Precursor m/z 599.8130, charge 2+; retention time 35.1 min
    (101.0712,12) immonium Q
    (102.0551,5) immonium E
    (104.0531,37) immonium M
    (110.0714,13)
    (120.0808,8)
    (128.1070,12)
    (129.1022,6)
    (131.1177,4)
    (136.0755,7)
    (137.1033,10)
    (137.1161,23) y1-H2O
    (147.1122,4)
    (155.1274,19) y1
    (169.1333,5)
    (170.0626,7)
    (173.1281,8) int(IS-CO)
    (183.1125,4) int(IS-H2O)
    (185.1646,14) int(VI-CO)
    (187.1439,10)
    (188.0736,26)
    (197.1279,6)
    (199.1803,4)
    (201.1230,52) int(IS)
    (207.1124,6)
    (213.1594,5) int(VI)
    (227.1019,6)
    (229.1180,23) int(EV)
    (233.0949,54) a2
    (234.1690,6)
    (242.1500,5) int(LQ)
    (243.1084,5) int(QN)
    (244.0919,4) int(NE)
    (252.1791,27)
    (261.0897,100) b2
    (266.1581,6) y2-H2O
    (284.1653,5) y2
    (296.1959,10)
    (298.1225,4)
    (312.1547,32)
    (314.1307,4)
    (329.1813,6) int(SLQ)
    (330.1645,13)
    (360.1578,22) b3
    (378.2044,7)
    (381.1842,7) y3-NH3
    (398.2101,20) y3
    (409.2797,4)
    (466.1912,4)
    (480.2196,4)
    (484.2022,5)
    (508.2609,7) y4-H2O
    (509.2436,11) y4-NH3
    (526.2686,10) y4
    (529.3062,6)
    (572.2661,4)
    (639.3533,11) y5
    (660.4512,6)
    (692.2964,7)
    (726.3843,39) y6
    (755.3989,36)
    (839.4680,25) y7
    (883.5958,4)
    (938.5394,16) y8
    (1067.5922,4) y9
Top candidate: MEVISLQNEK(+8) (confident)
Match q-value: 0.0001; From protein: DNA repair protein RAD50 (RAD50, Q92878); Position in protein: 502-511; Observed mass: 1197.611 Da

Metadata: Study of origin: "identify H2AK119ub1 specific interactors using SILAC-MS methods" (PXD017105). Organism(s): Homo sapiens. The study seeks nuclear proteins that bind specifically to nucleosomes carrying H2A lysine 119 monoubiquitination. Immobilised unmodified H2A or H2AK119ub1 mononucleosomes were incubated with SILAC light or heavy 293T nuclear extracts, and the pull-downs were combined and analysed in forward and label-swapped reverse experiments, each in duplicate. Recorded for this sample: strain: HEK293T; material: nuclear extract pull-down; extract: mononucleosome pull-down, in-gel digest; bait: H2AK119ub1 mononucleosome and unmodified H2A mononucleosome mixed. Enzymatic digestion was performed using trypsin. Fragmentation: HCD; instrument: Q Exactive.